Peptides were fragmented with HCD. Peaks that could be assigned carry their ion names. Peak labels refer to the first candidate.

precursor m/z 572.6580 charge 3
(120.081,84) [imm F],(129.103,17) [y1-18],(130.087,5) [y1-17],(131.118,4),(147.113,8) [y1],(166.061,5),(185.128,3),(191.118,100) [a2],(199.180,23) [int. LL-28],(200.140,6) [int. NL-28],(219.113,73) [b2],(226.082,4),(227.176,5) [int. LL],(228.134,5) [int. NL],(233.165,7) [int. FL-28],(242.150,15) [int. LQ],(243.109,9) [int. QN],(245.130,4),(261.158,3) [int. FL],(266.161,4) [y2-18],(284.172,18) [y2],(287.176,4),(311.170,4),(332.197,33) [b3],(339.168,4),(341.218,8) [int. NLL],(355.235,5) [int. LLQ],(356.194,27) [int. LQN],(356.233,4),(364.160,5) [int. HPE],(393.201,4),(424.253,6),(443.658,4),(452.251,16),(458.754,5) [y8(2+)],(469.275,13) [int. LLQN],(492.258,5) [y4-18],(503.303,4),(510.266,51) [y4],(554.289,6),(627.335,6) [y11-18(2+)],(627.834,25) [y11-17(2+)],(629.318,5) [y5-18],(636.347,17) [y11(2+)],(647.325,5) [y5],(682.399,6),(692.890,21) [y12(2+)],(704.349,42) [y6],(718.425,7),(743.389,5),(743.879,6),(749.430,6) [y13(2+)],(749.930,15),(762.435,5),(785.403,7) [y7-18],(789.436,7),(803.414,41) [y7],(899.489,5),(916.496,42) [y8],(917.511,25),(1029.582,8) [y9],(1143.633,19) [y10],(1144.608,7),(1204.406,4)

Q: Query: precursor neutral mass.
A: Neutral mass = 3 × (m/z − 1.00728) = 1714.952 Da.

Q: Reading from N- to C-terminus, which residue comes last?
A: K (lysine).

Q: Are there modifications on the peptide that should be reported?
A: No reportable modification.

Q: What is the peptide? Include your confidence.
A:
  AFLLQNLLVGHPEHK 99%

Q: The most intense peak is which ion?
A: The peak at m/z 191.118 is the ion a2, which here means the first 2 residues (AF), charge 1+, minus CO.

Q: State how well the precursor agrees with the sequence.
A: Compared with the calculated m/z (572.6579), the error amounts to +0.2 ppm.

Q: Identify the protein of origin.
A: Hsp70-binding protein 1 (HSPBP1, Q9NZL4), residues 251 to 265.

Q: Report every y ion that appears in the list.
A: y1, y2, y4, y5, y6, y7, y8, y9, y10, y11, y12 and y13.